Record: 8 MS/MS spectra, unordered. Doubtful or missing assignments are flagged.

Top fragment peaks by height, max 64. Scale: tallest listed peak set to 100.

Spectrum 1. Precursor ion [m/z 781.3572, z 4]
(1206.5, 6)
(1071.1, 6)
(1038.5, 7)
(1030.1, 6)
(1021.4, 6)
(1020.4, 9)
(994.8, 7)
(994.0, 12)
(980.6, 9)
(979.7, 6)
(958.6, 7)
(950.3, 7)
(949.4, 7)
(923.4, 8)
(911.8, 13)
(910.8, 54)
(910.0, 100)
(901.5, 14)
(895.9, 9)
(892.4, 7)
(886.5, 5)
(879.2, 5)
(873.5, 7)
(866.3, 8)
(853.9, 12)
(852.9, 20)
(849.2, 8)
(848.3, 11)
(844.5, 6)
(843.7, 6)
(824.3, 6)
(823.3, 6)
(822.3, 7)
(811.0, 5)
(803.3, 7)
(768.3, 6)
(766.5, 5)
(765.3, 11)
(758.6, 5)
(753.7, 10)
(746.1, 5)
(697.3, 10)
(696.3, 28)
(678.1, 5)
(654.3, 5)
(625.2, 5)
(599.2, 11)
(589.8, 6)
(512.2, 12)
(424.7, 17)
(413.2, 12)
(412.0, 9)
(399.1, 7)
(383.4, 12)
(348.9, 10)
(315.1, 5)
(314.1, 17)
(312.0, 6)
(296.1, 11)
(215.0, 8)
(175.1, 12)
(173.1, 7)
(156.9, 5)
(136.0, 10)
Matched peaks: [(173.1, "b2"), (175.1, "y1"), (312.0, "y2"), (348.9, "y6^2"), (383.4, "y7-H3PO4^2"), (399.1, "y3"), (512.2, "y4"), (599.2, "y5 or b6"), (696.3, "y6"), (697.3, "y6 isotope"), (765.3, "y7-H3PO4"), (766.5, "y7-H3PO4 isotope"), (852.9, "b17^2"), (866.3, "y8-H3PO4"), (910.0, "b18^2"), (958.6, "b19^2"), (980.6, "b21-H3PO4^2"), (994.0, "b20^2"), (1020.4, "b21-H2O^2"), (1038.5, "y10-H3PO4")]
Putative peptide: ATVVVEATEPEPSGS[Phospho]IGNPAATTS[Phospho]PSLSHR (0.55) / ATVVVEATEPEPS[Phospho]GSIGNPAATTS[Phospho]PSLSHR (0.30)
The doubt is over which residue is modified.
Source protein: Microtubule-associated protein 1B (Map1b, P15205) | Location: 2-31

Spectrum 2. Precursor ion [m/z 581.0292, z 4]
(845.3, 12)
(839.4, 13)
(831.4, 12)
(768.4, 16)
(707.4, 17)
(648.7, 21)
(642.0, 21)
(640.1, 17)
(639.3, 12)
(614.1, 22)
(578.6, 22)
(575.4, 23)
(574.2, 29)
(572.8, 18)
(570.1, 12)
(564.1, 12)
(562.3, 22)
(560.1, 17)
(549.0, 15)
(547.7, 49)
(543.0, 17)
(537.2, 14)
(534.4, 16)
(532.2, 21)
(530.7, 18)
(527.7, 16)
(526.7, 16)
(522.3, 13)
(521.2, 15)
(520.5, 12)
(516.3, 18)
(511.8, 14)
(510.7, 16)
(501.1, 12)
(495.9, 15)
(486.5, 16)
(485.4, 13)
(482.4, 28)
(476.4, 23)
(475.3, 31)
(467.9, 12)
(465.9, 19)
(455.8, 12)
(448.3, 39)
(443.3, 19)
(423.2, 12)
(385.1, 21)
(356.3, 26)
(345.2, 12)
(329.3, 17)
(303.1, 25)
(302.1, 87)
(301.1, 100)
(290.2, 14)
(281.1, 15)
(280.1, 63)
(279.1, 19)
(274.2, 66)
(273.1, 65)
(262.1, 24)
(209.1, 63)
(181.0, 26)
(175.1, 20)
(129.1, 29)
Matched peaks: [(175.1, "y1"), (209.1, "b2"), (262.1, "b3-H2O"), (273.1, "b6^2"), (280.1, "b3"), (301.1, "b10-H3PO4^3"), (385.1, "y3"), (448.3, "b5"), (482.4, "y4"), (707.4, "y6"), (831.4, "b9")]
Putative peptide: HAAPAPSAKS[Phospho]S[Phospho]PSKHQPPPIR (0.55) / HAAPAPSAKSS[Phospho]PS[Phospho]KHQPPPIR (0.25) / HAAPAPSAKS[Phospho]SPS[Phospho]KHQPPPIR (0.10) / HAAPAPS[Phospho]AKSS[Phospho]PSKHQPPPIR (0.05)
The doubt is over which residue is modified.
Source protein: Dihydropyrimidinase-related protein 1 (Crmp1, Q62950) | Location: 512-532

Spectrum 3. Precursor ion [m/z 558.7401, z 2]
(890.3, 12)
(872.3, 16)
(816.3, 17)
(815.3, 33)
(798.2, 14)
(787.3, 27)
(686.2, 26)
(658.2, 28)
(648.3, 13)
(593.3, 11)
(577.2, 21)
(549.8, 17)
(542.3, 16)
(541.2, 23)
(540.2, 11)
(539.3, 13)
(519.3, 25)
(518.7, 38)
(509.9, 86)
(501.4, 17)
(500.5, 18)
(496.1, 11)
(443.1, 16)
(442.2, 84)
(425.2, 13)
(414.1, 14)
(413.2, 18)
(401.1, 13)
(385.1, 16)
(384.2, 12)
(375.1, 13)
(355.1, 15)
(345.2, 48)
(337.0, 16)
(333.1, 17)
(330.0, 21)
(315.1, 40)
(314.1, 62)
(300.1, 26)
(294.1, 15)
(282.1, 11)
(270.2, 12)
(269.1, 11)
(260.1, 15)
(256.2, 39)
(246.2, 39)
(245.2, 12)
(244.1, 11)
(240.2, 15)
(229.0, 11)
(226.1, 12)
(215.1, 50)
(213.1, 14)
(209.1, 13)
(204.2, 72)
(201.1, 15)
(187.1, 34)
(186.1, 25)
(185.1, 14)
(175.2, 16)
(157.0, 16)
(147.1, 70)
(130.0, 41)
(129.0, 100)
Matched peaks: [(129.0, "a1 or y1-H2O"), (147.1, "y1"), (186.1, "y2-H2O"), (204.2, "y2"), (226.1, "b2-H2O"), (244.1, "b2"), (333.1, "y3"), (345.2, "a3"), (355.1, "b3-H2O"), (442.2, "b4-H3PO4"), (443.1, "b4-H3PO4 isotope"), (509.9, "precursor-H3PO4^2"), (539.3, "b5-H3PO4"), (549.8, "precursor-H2O^2"), (577.2, "y5"), (686.2, "b6-H3PO4"), (815.3, "b7-H3PO4"), (816.3, "b7-H3PO4 isotope"), (872.3, "b8-H3PO4")]
Putative peptide: RSES[Phospho]PFEGK (0.85) / RS[Phospho]ESPFEGK (0.10)
The doubt is over which residue is modified.
Chemical formula: C44H70N13O19P | Theoretical neutral mass: 1115.4649 Da | Source protein: Microtubule-associated protein 1B (Map1b, P15205) | Location: 1417-1425 | Residues the ladder does not order: R1-S2, E3-S4, P5-F6

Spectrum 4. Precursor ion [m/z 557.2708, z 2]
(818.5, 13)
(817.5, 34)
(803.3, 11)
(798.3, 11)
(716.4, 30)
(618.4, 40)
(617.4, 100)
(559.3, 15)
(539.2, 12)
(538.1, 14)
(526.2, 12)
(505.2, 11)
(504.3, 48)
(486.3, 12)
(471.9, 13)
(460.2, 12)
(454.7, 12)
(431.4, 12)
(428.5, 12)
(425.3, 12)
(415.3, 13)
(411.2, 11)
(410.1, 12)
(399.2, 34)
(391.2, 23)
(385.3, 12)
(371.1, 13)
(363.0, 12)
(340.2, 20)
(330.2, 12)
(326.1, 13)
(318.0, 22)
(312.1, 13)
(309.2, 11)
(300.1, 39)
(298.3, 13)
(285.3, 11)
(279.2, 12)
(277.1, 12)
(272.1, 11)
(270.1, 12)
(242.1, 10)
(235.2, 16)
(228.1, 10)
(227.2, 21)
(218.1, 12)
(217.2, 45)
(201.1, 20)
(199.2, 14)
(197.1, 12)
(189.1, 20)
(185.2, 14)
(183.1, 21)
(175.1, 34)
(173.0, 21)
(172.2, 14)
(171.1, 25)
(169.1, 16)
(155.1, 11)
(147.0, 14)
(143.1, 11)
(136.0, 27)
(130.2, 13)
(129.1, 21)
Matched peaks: [(175.1, "y1"), (189.1, "a2"), (199.2, "b2-H2O"), (217.2, "b2"), (300.1, "b3-H3PO4"), (309.2, "y5^2"), (391.2, "y3"), (399.2, "b4-H3PO4"), (504.3, "y4"), (505.2, "y4 isotope"), (617.4, "y5"), (618.4, "y5 isotope"), (716.4, "y6")]
Putative peptide: TDT[Phospho]VIILCR (0.55) / T[Phospho]DTVIILCR (0.45)
The doubt is over which residue is modified.
Source protein: Calcyclin-binding protein (Cacybp, Q6AYK6) | Location: 148-156

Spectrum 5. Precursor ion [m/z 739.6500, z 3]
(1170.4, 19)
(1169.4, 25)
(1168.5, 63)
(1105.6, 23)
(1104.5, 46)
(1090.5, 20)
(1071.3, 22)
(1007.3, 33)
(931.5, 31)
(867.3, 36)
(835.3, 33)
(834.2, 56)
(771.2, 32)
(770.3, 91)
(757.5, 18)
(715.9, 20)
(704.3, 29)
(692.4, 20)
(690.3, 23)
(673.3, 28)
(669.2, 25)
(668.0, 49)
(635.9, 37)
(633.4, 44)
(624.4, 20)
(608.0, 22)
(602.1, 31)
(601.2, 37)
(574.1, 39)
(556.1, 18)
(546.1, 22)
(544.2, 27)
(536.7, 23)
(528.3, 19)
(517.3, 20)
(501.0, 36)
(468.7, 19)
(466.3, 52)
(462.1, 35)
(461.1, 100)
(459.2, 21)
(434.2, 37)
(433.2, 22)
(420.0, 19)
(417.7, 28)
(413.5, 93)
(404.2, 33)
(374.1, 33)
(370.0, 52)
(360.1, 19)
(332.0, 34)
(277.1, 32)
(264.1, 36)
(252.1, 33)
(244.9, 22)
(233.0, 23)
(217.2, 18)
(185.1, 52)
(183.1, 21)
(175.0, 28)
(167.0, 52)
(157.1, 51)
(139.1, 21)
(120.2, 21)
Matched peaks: [(157.1, "y1-H2O or a2"), (167.0, "b2-H2O"), (175.0, "y1"), (185.1, "b2"), (332.0, "b3"), (360.1, "y3"), (417.7, "y7^2"), (433.2, "a4"), (461.1, "y4 or b4"), (466.3, "y8^2"), (556.1, "b5-H2O"), (574.1, "b5"), (633.4, "y12-H3PO4^2 or y11^2"), (673.3, "y12-H2O^2"), (692.4, "b12^2"), (834.2, "y7"), (835.3, "y7 isotope"), (931.5, "y8")]
Putative peptide: SPFEIIS[Phospho]PPAS[Phospho]PPEM[Oxidation]TGQR (0.90) / S[Phospho]PFEIISPPAS[Phospho]PPEM[Oxidation]TGQR (0.05)
The doubt is over which residue is modified.
Chemical formula: C90H143N23O36P2S | Theoretical neutral mass: 2215.9262 Da | Source protein: Microtubule-associated protein 1A (Map1a, P34926) | Location: 1757-1775 | Residues the ladder does not order: S1-P2, E4-I5, I6-S11, P13-T16, G17-Q18

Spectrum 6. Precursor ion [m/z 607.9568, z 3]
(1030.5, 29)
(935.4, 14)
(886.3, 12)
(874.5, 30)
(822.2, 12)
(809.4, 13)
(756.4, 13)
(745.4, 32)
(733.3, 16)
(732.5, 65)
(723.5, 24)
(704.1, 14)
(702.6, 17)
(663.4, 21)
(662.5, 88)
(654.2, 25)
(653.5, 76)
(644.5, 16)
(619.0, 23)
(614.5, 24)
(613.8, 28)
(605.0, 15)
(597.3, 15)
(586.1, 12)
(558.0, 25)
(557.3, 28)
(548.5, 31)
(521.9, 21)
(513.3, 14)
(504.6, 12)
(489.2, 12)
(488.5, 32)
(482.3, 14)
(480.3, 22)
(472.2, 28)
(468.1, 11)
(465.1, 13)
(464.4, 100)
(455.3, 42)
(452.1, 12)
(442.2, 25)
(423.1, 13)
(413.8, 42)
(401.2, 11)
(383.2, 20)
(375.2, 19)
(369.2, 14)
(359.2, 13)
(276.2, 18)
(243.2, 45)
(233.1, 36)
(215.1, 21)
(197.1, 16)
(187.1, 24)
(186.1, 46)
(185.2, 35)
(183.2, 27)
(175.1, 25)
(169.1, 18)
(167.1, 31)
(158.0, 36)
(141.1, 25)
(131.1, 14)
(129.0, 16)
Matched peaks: [(175.1, "y1"), (233.1, "a2"), (243.2, "b2-H2O"), (276.2, "y2"), (375.2, "y3"), (401.2, "b4-H3PO4"), (413.8, "y7^2"), (442.2, "y12^3"), (464.4, "y8^2"), (472.2, "y4"), (521.9, "y9^2"), (557.3, "y10^2"), (613.8, "y11^2"), (662.5, "y12^2"), (704.1, "y13-H3PO4^2"), (732.5, "y14-H3PO4^2"), (809.4, "y7-NH3")]
Putative peptide: EMGT[Phospho]PLADTPTRPVTR (0.85) / EMGTPLADT[Phospho]PTRPVTR (0.15)
The doubt is over which residue is modified.
Chemical formula: C73H125N22O28PS | Theoretical neutral mass: 1820.8492 Da | Source protein: Dihydropyrimidinase-related protein 5 (Dpysl5, Q9JHU0) | Location: 506-521 | Residues the ladder does not order: E1-T4, P10-R12

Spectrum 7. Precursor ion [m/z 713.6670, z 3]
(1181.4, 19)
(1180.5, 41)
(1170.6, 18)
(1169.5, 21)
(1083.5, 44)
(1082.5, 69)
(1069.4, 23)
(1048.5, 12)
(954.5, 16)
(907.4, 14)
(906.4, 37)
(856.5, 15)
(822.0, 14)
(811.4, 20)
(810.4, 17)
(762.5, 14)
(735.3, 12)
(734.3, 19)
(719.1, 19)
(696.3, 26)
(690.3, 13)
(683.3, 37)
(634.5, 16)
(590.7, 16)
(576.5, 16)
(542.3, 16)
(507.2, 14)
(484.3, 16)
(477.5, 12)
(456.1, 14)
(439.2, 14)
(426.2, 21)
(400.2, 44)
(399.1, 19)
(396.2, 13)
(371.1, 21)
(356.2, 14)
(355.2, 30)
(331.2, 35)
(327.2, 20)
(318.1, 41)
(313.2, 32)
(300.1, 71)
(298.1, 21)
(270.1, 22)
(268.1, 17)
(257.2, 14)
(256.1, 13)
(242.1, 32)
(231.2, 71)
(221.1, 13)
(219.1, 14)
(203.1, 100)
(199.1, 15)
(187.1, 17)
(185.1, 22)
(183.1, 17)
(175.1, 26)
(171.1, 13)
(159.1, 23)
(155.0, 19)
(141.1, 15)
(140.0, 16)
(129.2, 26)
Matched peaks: [(129.2, "y1-H2O"), (203.1, "a2"), (231.2, "b2"), (300.1, "b3-H2O"), (313.2, "y3-H2O"), (318.1, "b3"), (331.2, "y3"), (399.1, "b4-H2O"), (400.2, "y4-H3PO4"), (590.7, "y11^2"), (634.5, "y12^2"), (696.3, "y6-NH3"), (719.1, "y15-H3PO4^2"), (762.5, "y16-H3PO4^2"), (810.4, "y7"), (811.4, "y16^2"), (856.5, "y9-H3PO4"), (954.5, "y9"), (1082.5, "y11-H3PO4"), (1180.5, "y11"), (1181.4, "y11 isotope")]
Putative peptide: TESVTSGPLSPEGSPSKS[Phospho]PSK (0.85) / TESVTSGPLSPEGSPS[Phospho]KSPSK (0.10)
The doubt is over which residue is modified.
Chemical formula: C86H144N23O38P | Theoretical neutral mass: 2137.9780 Da | Source protein: Beta-adducin (Add2, Q05764) | Location: 683-703 | Residues the ladder does not order: T1-E2, V4-T5, S6-L9, P11-E12, G13-S14, P15-S18, P19-K21

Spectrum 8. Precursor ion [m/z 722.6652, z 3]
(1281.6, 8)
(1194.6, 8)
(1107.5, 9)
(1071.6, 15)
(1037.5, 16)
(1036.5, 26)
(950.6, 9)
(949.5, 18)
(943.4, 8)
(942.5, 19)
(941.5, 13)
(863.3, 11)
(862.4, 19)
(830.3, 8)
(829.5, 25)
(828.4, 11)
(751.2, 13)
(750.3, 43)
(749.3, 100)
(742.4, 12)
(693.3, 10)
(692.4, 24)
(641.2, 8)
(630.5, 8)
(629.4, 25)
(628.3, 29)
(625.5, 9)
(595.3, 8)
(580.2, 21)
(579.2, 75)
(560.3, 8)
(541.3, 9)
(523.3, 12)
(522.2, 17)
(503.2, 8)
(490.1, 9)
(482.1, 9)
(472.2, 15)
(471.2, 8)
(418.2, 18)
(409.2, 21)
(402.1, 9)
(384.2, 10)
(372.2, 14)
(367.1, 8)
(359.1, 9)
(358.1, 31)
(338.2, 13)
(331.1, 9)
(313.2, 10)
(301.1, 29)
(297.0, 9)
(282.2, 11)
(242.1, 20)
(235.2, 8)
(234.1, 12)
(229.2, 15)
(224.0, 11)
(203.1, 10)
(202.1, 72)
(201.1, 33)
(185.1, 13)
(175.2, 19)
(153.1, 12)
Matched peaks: [(175.2, "y1"), (202.1, "b2"), (301.1, "b3"), (338.2, "y2"), (372.2, "b4"), (409.2, "y3"), (522.2, "y4"), (560.3, "b13-H3PO4^2"), (579.2, "y5"), (580.2, "y5 isotope"), (641.2, "y13^2"), (692.4, "y6"), (693.3, "y6 isotope"), (749.3, "y7"), (750.3, "y7 isotope"), (862.4, "y8"), (863.3, "y8 isotope"), (949.5, "y9"), (950.6, "y9 isotope"), (1036.5, "y10"), (1037.5, "y10 isotope"), (1107.5, "y11"), (1194.6, "y12"), (1281.6, "y13")]
Putative peptide: SNVAS[Phospho]TAACSSASSLGLGLAYR (0.65) / SNVAST[Phospho]AACSSASSLGLGLAYR (0.25) / SNVASTAACS[Phospho]SASSLGLGLAYR (0.05)
The doubt is over which residue is modified.
Source protein: Alpha-internexin (Ina, P23565) | Location: 46-67

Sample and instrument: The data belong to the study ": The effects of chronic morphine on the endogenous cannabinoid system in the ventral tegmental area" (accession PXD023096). The origin of the sample is Rattus norvegicus. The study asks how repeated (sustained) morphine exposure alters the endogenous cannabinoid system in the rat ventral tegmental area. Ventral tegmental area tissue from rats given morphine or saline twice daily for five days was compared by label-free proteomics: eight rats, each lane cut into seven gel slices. Measurements were performed with Orbitrap Fusion Lumos as the instrument. Fragment m/z values are accurate only to about 0.5.